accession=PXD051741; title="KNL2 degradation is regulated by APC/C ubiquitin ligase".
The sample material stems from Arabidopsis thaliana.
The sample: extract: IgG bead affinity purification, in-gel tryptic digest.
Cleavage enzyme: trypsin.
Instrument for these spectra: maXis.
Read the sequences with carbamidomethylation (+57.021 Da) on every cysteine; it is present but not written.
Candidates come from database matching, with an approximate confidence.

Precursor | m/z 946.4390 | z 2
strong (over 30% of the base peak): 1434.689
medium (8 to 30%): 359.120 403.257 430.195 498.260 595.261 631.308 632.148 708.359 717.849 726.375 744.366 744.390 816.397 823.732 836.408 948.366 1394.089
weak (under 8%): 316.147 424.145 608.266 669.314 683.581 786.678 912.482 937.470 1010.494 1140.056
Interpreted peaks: y6 at 669.314; y7 at 816.397; y13 at 1434.689; y13 2+ at 717.849; b3 at 359.120
Best hit: DQDVPSLSSFFQSSYGK, 90%
Mods: none
Formula: C84H122N20O30
Monoisotopic mass: 1890.8636 Da
Precursor mass error: -0.1 ppm
Explained intensity: 45%
Bond coverage: 4 of 16
Taxon: Arabidopsis thaliana
Neutral mass: 1890.863 Da
Order not fixed by the main ion series: D1-D3, P5-F10, Q12-K17